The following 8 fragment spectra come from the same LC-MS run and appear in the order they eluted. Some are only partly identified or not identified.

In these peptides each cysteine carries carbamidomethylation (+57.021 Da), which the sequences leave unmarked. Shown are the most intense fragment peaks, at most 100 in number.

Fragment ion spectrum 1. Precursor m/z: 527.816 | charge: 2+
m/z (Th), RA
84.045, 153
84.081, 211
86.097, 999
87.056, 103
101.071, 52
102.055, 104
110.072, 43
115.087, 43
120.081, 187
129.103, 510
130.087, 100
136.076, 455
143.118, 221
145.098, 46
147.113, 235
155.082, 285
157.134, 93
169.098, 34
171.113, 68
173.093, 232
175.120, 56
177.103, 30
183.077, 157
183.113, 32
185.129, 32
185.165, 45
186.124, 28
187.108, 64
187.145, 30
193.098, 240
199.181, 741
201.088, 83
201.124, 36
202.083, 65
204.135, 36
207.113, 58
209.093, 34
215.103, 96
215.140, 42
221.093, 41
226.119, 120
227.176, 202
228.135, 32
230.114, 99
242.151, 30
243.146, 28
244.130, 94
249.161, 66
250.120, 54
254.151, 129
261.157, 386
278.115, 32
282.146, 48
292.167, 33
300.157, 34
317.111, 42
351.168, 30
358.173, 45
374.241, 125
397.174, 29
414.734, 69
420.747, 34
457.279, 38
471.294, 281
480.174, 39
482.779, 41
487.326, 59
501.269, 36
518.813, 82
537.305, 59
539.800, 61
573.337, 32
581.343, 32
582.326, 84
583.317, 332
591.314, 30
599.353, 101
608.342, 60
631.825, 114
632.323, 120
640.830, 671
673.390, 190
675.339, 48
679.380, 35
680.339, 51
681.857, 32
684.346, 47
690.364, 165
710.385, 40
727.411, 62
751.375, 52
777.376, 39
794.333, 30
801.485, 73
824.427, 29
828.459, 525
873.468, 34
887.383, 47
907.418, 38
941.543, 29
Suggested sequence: LITQQPLGGK [99%]
Formula: C47H83N13O14
Calculated monoisotopic mass: 1053.6182 Da
Bonds covered: 9 of 9
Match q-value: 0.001
Termini: one end was not made by the enzyme
Interpreted peaks: 86.097 imm(L/I), 199.181 a2+, 828.459 y8+, 129.103 y1-H2O+, 261.157 y3+, 471.294 y5+, 147.113 y1+, 84.081 imm(K-NH3), 227.176 b2+, 84.045 imm(Q-NH3), 374.241 y4+, 599.353 y6+, 130.087 y1-NH3+, 244.130 y3-NH3+, 582.326 y6-NH3+, 518.813 precursor-H2O++, 414.734 y8++, 187.108 y2-NH3+, 727.411 y7+, 101.071 imm(Q), 358.173 int(TQQ), 710.385 y7-NH3+, 204.135 y2+, 228.135 int(LGG), 941.543 y9+, 186.124 y2-H2O+, 243.146 y3-H2O+

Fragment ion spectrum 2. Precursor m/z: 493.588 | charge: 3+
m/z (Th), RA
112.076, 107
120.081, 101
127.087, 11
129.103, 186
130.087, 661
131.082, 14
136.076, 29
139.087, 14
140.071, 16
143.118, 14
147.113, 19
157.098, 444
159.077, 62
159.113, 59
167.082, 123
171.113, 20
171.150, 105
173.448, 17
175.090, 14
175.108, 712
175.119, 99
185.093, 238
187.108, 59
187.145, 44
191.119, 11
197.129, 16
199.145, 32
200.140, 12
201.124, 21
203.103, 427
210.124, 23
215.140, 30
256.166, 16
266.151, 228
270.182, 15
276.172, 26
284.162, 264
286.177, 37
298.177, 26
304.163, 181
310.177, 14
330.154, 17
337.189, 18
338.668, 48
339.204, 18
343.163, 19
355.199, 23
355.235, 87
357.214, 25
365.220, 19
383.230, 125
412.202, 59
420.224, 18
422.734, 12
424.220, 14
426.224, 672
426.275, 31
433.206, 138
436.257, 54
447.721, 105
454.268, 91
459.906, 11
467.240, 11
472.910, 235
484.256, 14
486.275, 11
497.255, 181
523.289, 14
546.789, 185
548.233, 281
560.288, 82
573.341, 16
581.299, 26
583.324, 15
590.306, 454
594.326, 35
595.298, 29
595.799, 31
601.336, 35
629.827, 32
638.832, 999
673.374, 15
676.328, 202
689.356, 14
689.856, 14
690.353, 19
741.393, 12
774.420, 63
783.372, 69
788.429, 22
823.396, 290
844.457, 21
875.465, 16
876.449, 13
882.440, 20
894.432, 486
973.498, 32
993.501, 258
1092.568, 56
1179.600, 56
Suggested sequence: TTPSVVAFKDD[+14.0157]ER [85%]
Formula: C64H103N17O23
Calculated monoisotopic mass: 1477.7413 Da
Bonds covered: 12 of 12
Interpreted peaks: 638.832 y11++, 175.108 a2+, 426.224 y11+++, 894.432 y7+, 590.306 y10++, 203.103 b2+, 823.396 y6+, 548.233 y4+, 284.162 int(PSV), 993.501 y8+, 185.093 b2-H2O+, 266.151 int(PSV-H2O), 676.328 y5+, 546.789 y9++, 497.255 y8++, 304.163 y2+, 433.206 y3+, 383.230 int(PSVV), 447.721 y7++, 171.150 int(VV-CO), 120.081 imm(F), 175.119 y1+, 454.268 int(PSVVA), 187.108 int(SV), 412.202 y6++, 159.113 int(SV-CO), 1092.568 y9+, 1179.600 y10+, 338.668 y5++, 286.177 int(SVV), 601.336 int(PSVVAF), 199.145 int(VV), 629.827 y11-H2O++, 581.299 y10-H2O++, 276.172 int(FK), 357.214 int(SVVA), 171.113 int(VA), 690.353 y12++ 2nd isotope, 330.154 y5-NH3++, 270.182 int(VVA), 143.118 int(VA-CO), 689.856 y12++ isotope, 689.356 y12++, 459.906 y12+++

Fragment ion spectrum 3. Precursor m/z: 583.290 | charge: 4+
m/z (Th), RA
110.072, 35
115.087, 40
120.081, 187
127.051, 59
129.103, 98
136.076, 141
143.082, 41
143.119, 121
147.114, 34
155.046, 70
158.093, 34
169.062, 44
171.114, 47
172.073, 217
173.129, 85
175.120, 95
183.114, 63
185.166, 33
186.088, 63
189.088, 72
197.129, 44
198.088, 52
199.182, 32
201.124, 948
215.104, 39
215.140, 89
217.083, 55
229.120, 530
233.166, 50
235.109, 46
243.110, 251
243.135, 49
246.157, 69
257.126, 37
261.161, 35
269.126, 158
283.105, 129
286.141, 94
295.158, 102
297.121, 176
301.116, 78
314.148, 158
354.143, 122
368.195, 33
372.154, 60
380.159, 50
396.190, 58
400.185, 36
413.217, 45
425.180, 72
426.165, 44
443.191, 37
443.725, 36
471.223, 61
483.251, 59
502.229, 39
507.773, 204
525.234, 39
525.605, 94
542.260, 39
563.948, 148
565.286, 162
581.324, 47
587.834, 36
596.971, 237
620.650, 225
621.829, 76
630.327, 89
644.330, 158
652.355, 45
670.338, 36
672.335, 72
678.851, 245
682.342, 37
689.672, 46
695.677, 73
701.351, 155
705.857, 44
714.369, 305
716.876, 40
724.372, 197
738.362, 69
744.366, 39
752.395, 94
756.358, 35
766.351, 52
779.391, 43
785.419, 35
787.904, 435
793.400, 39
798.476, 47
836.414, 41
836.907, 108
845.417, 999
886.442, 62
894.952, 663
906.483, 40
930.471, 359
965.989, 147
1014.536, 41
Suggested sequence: none found

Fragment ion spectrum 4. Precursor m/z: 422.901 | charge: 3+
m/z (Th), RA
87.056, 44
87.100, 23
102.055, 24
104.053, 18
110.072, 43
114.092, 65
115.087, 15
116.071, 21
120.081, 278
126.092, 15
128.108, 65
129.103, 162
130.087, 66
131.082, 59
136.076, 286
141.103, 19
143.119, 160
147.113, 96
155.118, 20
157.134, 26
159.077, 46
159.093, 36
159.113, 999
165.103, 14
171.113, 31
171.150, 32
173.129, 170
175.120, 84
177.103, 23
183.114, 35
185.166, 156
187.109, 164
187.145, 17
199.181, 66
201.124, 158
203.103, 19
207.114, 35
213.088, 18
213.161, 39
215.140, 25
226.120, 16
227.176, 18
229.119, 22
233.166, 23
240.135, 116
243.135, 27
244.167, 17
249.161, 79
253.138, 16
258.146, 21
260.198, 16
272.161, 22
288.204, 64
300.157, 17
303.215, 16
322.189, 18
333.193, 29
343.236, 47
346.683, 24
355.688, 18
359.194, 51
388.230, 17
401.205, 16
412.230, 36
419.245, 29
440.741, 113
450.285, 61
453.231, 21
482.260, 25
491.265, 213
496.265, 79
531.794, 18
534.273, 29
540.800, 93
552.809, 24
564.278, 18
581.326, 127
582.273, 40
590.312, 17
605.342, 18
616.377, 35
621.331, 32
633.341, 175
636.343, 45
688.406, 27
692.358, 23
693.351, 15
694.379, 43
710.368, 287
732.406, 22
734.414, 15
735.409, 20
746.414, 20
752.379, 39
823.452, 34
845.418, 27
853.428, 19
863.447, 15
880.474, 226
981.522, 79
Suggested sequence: no reliable match

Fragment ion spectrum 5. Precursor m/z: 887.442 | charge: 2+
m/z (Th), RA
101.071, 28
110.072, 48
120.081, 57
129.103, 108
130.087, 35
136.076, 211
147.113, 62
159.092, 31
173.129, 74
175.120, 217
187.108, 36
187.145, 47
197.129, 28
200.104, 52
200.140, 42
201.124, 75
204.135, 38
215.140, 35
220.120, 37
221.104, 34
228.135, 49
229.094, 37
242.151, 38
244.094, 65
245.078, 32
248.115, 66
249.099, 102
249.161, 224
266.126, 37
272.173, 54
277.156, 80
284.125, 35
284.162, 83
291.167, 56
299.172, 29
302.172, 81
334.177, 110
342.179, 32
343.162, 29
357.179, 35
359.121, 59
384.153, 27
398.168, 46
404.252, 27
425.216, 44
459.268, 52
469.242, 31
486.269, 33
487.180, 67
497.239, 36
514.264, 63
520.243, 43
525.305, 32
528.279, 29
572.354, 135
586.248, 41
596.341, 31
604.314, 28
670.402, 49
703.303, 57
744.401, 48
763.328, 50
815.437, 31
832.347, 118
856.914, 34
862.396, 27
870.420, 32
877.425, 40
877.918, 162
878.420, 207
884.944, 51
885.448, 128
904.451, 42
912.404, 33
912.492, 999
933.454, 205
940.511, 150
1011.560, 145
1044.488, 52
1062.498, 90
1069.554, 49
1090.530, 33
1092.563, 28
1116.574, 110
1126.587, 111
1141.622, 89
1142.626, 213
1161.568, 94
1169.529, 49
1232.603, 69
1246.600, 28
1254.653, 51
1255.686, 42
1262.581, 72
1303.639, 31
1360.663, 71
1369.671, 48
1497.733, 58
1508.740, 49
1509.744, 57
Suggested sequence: YIGADQDVPAGDIGVGGR[+14.0157] [35%]; else YIGADQDVPAGD[+14.0157]IGVGGR [5%]
The peaks do not settle the modification site.
Interpreted peaks (best match): 912.492 y10+, 249.161 a2+, 136.076 imm(Y), 1011.560 y11+, 572.354 y6+, 1126.587 y12+, 334.177 b3+, 277.156 b2+, 244.094 int(GAD), 359.121 int(DQD), 1497.733 y16+, 459.268 y5+, 1254.653 y13+, 763.328 b7+, 1369.671 y14+, 744.401 y8+, 520.243 b5+, 242.151 int(IGA), 357.179 int(IGAD), 815.437 y9+, 343.162 int(QDV), 101.071 imm(Q), 862.396 b8+

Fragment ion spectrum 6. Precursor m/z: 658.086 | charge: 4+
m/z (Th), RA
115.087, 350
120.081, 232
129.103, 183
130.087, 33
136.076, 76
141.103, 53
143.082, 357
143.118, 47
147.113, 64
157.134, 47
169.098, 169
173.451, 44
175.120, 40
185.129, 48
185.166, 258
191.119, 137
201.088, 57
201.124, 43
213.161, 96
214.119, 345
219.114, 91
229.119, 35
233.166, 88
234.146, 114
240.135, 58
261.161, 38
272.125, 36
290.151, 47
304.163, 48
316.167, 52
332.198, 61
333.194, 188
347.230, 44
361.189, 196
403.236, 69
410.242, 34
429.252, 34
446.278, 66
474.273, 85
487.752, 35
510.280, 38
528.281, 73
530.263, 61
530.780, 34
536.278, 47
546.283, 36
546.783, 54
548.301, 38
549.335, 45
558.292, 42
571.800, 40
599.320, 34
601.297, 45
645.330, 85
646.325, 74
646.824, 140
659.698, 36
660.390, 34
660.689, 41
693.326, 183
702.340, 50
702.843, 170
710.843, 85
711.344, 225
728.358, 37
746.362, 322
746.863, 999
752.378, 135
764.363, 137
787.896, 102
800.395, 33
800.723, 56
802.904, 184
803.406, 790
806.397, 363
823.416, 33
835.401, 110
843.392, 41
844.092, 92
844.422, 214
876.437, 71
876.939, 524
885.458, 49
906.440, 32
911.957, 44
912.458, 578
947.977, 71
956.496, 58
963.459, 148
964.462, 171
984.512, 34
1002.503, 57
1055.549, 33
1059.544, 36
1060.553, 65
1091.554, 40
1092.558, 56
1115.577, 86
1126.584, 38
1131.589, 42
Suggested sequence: VLSERVD[+14.0157]GNAAVDFANIDKAPEER [50%]; else VLSE[+14.0157]RVDGNAAVDFANIDKAPEER [25%]; else VLSER[+14.0157]VDGNAAVDFANIDKAPEER [10%]
The peaks do not settle the modification site.
Interpreted peaks (best match): 806.397 y22+++, 185.166 a2+, 120.081 imm(F), 844.422 y7+, 964.462 y18-H2O++, 702.843 y12++, 752.378 y13++, 787.896 y14++, 213.161 b2+, 844.092 y23+++, 645.330 y11++, 528.281 b10++, 530.263 y4+, 304.163 y2+, 536.278 y9++, 601.297 y5+, 571.800 y10++, 175.120 y1+, 1126.584 b11+, 984.512 b9+, 823.416 y15++, 1055.549 b10+

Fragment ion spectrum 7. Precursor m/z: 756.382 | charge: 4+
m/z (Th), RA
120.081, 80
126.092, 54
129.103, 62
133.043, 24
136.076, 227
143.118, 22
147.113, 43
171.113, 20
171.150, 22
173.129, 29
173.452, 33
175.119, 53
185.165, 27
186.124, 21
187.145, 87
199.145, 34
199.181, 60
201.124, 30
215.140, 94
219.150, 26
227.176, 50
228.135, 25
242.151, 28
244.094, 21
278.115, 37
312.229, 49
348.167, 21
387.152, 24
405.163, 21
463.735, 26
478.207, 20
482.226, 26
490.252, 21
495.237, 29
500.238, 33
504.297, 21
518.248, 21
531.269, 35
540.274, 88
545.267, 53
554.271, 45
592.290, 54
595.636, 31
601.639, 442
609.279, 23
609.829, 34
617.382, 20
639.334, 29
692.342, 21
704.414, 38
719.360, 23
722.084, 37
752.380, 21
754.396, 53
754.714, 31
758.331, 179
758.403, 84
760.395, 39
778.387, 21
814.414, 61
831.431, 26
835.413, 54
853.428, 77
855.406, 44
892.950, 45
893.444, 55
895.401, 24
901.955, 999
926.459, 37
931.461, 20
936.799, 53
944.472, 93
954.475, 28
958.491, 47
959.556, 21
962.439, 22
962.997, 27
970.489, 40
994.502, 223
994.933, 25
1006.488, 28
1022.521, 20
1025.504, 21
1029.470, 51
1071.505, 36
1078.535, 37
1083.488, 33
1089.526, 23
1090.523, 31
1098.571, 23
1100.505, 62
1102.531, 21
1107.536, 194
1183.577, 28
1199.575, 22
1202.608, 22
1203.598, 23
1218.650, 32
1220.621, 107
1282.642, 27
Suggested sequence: LTN[+0.9840]GKEVNSYIPGEGHNLQEHSIVMVR [70%]; else LTNGKEVN[+0.9840]SYIPGEGHNLQEHSIVMVR [15%]
The peaks do not settle the modification site.
Interpreted peaks (best match): 901.955 y16++, 601.639 y16+++, 136.076 imm(Y), 1107.536 b10+, 1220.621 b11+, 215.140 b2+, 944.472 b9+, 187.145 a2+, 853.428 y15++, 893.444 y16-NH3++, 545.267 b10-H2O++, 936.799 y25+++, 175.119 y1+, 958.491 y17++, 554.271 b10++, 892.950 y16-H2O++, 970.489 y26+++, 760.395 y13++, 704.414 y6+, 926.459 b9-H2O+, 1090.523 b10-H2O+ isotope, 201.124 int(SI), 639.334 y17+++, 173.129 int(SI-CO), 242.151 int(LQ), 463.735 b9-H2O++, 228.135 int(NL), 1089.526 b10-H2O+, 1203.598 b11-NH3+, 1098.571 y9+, 1202.608 b11-H2O+, 504.297 y4+, 186.124 int(GK), 244.094 int(GEG), 478.207 int(PGEGH), 617.382 y5+

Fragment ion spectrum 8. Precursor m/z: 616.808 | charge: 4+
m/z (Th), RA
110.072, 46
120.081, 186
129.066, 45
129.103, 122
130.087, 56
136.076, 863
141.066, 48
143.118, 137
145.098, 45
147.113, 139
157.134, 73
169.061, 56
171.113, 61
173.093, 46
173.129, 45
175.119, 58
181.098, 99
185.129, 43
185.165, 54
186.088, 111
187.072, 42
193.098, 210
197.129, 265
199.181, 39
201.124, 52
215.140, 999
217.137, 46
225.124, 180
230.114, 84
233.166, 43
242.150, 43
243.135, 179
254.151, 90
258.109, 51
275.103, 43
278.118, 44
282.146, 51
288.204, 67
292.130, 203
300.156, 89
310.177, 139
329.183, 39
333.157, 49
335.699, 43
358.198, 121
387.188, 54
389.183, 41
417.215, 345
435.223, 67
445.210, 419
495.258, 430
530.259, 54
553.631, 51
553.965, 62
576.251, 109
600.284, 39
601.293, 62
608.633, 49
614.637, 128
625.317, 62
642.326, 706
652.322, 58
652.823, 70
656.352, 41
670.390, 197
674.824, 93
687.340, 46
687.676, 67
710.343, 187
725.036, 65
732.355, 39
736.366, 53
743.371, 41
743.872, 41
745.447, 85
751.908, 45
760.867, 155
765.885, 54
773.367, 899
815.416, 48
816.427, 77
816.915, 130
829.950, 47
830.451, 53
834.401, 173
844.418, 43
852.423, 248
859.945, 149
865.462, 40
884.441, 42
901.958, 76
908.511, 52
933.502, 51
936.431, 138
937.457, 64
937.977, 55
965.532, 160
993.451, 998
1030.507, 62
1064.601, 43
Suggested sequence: no reliable match

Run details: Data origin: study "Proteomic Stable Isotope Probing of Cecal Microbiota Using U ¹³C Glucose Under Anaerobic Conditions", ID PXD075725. Proteomic stable isotope probing was used to identify active members of mouse cecal microbiota that assimilate carbon from glucose. Cecal microbiota were incubated anaerobically in deoxygenated M9 medium with 100% U-13C glucose, and proteins were analysed by metaproteomics to measure 13C incorporation. Proteins extracted from anaerobic cultures, FASP trypsin digestion (30 kDa filters), desalted; 1 µg peptides on XSelect CSH C18 nanoLC, 90 min gradient, Orbitrap Fusion DDA, HCD MS2 at 30,000 resolution, 5 m/z isolation window. Experimental condition: organism: mouse cecal microbiota; treatment: 100% U-13C glucose labelling; medium: deoxygenated M9 medium with 0.3 g/L sodium thioglycolate; setting: anaerobic incubation. Proteolytic enzyme: trypsin. Instrument = Orbitrap Fusion Lumos; fragmentation = HCD.